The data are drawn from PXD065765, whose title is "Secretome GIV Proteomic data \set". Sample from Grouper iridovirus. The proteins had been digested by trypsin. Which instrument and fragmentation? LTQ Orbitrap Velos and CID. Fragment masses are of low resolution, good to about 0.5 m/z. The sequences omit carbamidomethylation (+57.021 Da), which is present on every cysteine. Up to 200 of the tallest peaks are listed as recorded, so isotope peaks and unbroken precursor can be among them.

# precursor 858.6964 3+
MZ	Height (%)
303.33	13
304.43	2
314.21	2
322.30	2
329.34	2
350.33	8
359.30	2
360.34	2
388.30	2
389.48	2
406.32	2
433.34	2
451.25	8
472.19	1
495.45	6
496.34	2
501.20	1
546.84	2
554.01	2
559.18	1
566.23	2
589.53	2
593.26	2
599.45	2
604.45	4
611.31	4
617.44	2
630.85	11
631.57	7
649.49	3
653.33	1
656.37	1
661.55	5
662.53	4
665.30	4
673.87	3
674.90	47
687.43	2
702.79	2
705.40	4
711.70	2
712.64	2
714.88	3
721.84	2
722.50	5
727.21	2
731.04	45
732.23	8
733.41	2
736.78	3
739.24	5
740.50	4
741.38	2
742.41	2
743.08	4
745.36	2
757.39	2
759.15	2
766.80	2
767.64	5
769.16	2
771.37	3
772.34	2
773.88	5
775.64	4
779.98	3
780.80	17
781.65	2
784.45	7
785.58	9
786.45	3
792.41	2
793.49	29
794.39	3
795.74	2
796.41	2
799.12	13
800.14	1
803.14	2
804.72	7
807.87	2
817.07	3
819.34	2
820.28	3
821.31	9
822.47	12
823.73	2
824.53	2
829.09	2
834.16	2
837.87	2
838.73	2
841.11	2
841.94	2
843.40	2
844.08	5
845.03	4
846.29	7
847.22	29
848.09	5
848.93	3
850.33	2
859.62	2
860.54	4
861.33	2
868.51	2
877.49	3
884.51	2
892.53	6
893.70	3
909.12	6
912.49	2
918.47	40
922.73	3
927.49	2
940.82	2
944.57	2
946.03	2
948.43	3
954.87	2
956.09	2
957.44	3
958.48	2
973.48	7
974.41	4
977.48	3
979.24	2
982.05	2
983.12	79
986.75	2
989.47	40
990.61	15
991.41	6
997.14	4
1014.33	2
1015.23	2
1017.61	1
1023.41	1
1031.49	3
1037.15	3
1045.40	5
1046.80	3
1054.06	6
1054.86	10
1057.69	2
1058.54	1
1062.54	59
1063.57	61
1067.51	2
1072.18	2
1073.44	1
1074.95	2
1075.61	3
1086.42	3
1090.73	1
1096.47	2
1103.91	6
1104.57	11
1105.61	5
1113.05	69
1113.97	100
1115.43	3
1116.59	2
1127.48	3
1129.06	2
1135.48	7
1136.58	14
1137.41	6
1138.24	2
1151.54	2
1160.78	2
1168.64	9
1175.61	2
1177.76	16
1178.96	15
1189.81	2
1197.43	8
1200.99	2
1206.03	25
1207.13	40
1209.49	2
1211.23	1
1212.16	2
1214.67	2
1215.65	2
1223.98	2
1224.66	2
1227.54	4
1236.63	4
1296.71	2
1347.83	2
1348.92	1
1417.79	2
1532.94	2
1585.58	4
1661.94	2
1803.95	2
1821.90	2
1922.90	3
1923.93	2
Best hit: YGETCEDCVLSRDPACGWDGVK
P(correct): 0.99
Modifications: only the fixed ones
Chemical formula: C106H160N30O39S3
Mass error: +2.0 ppm
Matched intensity: 31%
Bond coverage: 16 of 21
Protein match: Sema domain-containing protein (GIV87, Q5GAC9)
Species: Grouper iridovirus
Order not fixed by the main ion series: Y1-G2, E6-C8, W18-D19, G20-V21
Ion assignments: 303.33 y3+; 451.25 b4+; 593.26 b5-H2O+; 604.45 y5+; 611.31 b5+; 630.85 y11++; 731.04 y13++; 780.80 y14++; 785.58 y20+++; 793.49 b13++; 821.31 y7+; 841.94 b14++; 877.49 b15++; 892.53 y8+; 893.70 y8+ isotope; 957.44 b16++; 989.47 y9+; 990.61 y9+ isotope; 1062.54 y18++; 1104.57 y10+; 1105.61 y10+ isotope; 1113.05 y19++; 1136.58 b19++; 1168.64 y20-H2O++; 1177.76 y20++; 1214.67 b21++; 1227.54 b10+; 1585.58 b13+